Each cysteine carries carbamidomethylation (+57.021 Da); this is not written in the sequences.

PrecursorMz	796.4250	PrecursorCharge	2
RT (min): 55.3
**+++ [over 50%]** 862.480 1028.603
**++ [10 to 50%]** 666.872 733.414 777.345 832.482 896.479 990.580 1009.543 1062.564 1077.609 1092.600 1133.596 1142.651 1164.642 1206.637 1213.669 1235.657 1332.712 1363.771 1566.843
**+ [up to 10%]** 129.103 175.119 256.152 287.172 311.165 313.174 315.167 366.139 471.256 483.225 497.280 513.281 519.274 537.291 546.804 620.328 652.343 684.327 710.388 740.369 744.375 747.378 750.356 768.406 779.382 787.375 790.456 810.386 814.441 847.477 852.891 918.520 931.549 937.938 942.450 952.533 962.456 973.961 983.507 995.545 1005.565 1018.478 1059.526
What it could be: {"ASGVANPVVIM(ox)PQHR": 0.99}
Molecular formula: C68H114N22O20S
Monoisotopic mass: 1590.8300 Da
Share of listed intensity explained: 33%
Bonds covered: 8 of 14
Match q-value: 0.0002
Protein: Uncharacterized protein (BN1205_024640, V4ZPQ9)
Residues: 494-508
Taxon: Toxoplasma gondii
Measured neutral mass: 1590.835 Da
Stretches of unproven order: A1-V4, V9-I10, P12-H14
Annotated peaks:
175.12: y1
287.17: a4
315.17: b4
483.23: b6-NH3
537.29: y4
546.80: y9++
620.33: y5-CH4SO
684.33: y5
733.41: y6-CH4SO
832.48: y7-CH4SO
896.48: y7
931.55: y8-CH4SO
995.55: y8
1028.60: y9-CH4SO
1092.60: y9
1142.65: y10-CH4SO
1206.64: y10

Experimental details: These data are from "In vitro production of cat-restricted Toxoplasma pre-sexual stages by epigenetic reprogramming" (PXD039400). The study covers Homo sapiens and Toxoplasma gondii RH. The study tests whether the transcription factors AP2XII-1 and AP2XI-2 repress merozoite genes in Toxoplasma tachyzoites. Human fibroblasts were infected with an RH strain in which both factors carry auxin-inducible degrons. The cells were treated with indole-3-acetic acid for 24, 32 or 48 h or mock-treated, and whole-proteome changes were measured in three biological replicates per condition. Sample conditions: strain: RH AP2XII-1 mAID / AP2XI-2 mAID; material: infected human foreskin fibroblast cells; genotype: AP2XII-1 and AP2XI-2 conditional double knockdown (auxin-inducible degron); treatment: indole-3-acetic acid (AP2 depletion); time: 48 h; medium: DMEM with 10% fetal bovine serum. The digesting enzyme was trypsin. MS used: Q Exactive HF.